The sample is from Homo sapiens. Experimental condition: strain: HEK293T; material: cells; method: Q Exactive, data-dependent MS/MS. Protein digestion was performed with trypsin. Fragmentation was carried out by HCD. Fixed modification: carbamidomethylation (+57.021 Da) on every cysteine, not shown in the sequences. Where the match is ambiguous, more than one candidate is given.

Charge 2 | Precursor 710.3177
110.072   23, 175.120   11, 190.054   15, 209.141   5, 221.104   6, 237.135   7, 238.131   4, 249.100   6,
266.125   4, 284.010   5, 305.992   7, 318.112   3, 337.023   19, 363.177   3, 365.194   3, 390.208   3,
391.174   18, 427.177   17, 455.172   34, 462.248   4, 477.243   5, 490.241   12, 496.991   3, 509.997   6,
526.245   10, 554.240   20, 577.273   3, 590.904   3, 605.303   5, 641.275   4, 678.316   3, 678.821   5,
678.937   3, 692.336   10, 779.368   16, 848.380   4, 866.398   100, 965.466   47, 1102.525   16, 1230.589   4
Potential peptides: {"(ac)-M(ox)QHVSSSQSSQR": "99%"}
Modified residues: acetylation on the N-terminus and oxidation on M1; Molecular formula: C54H90N20O23S; Calculated mass: 1418.6208 Da; Precursor mass error: +0.0 ppm; Matched intensity: 86%; Cleavages seen: 10 of 11; Source protein: Putative EP400-like protein (EP400P1, Q6ZTU2); Stretches of unproven order: S10-Q11
Labelled peaks:
immonium H: 110.072
y1: 175.120
b1: 190.054
internal HV-28: 209.141
internal HV: 237.135
internal QH-28: 238.131
internal QH: 266.125
b2: 318.112
internal QHV: 365.194
y3: 390.208
b3-64: 391.174
a3: 427.177
b3: 455.172
y4: 477.243
b4-64: 490.241
a4: 526.245
b4: 554.240
b5-64: 577.273
y5: 605.303
b5: 641.275
precursor-64(2+): 678.316
precursor-64(2+)+i: 678.821
y6: 692.336
y7: 779.368
y8-18: 848.380
y8: 866.398
y9: 965.466
y10: 1102.525
y11: 1230.589